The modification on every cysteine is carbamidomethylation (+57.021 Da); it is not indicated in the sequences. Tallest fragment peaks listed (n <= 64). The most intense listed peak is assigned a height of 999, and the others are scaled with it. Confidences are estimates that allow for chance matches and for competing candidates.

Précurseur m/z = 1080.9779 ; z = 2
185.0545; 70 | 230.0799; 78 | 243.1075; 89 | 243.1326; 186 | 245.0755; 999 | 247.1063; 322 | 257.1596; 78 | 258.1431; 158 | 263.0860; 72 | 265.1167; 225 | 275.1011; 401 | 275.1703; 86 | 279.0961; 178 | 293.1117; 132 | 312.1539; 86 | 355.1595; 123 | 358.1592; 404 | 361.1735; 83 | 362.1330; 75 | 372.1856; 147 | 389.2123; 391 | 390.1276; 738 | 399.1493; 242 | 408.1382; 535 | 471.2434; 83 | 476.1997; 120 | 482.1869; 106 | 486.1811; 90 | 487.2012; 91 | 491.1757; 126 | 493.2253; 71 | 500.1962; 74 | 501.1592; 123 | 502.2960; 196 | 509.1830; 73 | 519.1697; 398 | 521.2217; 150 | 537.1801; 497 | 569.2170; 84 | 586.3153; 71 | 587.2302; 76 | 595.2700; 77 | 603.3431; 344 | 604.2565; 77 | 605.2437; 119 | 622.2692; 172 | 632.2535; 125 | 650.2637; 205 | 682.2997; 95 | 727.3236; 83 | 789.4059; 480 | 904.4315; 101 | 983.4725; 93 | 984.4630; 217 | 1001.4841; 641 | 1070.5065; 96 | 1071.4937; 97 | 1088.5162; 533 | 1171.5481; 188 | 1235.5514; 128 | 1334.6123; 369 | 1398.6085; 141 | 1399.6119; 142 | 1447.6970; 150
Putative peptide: EYDEIIYM(+15.99)SPDGETLNQK - high, 99%
Modified residues: oxidation on M8 | Calculated mass: 2159.9569 Da | Bonds covered: 14 of 17
Annotated peaks:
243.1075	internal NQ
243.1326	internal EI
245.0755	internal DE
257.1596	y2-H2O
258.1431	y2-NH3
265.1167	a2
275.1011	b2-H2O
275.1703	y2
279.0961	internal YD
293.1117	b2
358.1592	internal DEI
372.1856	y3-NH3
389.2123	y3
390.1276	b3-H2O
399.1493	internal PDGE
408.1382	b3
471.2434	internal DEII
500.1962	internal PDGET
502.2960	y4
509.1830	a4
519.1697	b4-H2O
521.2217	internal YDEI
537.1801	b4
586.3153	y5-NH3
603.3431	y5
622.2692	a5
632.2535	b5-H2O
650.2637	b5
789.4059	y7
904.4315	y8
983.4725	y9-H2O
984.4630	y9-NH3
1001.4841	y9
1070.5065	y10-H2O
1071.4937	y10-NH3
1088.5162	y10
1171.5481	y11-CH4SO
1235.5514	y11
1334.6123	y12-CH4SO
1398.6085	y12
1399.6119	y12 M+1
1447.6970	y13-CH4SO

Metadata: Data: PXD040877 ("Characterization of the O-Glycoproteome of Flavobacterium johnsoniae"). Sample: Flavobacterium johnsoniae UW101. Experimental condition: strain: UW101; material: soluble fraction; extract: SDS-PAGE gel bands, trypsin digest. Digestion was done with trypsin. What were the spectra measured on? Orbitrap Fusion Lumos.